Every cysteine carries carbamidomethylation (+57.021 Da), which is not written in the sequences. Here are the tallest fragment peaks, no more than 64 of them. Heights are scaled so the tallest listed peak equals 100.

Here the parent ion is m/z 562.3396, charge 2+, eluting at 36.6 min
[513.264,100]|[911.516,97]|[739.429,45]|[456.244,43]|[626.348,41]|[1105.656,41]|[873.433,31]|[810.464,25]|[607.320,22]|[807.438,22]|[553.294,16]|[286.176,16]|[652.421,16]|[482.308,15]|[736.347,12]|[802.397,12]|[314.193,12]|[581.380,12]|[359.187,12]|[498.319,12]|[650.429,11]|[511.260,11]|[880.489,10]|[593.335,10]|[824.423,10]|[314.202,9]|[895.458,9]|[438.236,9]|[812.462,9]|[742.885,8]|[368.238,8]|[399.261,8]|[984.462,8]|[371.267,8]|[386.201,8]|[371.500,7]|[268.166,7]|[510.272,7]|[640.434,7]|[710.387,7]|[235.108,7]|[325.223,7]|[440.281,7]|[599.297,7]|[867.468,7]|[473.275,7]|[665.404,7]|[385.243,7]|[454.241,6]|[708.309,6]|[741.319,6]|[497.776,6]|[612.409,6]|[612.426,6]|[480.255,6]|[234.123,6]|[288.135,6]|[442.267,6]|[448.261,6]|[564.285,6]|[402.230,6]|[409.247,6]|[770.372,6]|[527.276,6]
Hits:
1) VLTALIGPPDK | very high, 99%
Modifications: none
Error: -0.2 ppm
Share of listed intensity explained: 47%
Backbone bonds with an ion: 7 of 10
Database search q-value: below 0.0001
Protein's organism: Caulobacter vibrioides
Observed mass: 1122.665 Da
Order not fixed by the main ion series: V1-L2, P9-K11
Peak labels:
268.166	IGP internal
286.176	LTA internal
314.202	b3
359.187	y3
385.243	b4
438.236	y4-H2O
456.244	y4
498.319	b5
513.264	y5
626.348	y6
650.429	b7-H2O
739.429	y7
810.464	y8
911.516	y9

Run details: Sample species: Caulobacter vibrioides NA1000. The sample: strain: NA1000; medium: PYE. Proteolysis: trypsin. The mass spectrometer was timsTOF Pro.